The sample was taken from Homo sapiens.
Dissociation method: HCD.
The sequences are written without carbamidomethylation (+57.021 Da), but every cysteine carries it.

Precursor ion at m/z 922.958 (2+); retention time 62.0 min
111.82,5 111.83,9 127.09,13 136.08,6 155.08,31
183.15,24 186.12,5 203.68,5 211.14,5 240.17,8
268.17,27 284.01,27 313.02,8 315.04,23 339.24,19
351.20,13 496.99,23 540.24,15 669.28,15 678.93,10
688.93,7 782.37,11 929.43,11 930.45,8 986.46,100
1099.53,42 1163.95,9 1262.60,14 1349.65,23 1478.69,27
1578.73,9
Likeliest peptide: GPIVESYIGFIESYRD
Probability: 99%
PTMs: none; Bonds covered: 11 of 15; Organism: Homo sapiens
Peak annotations:
540.24,y4
669.28,y5
782.37,y6
929.43,y7
986.46,y8
1099.53,y9
1262.60,y10
1349.65,y11
1478.69,y12
155.08,b2
268.17,b3
127.09,a2
240.17,a3
183.15,internal PI-CO
211.14,internal PI
136.08,imm(Y)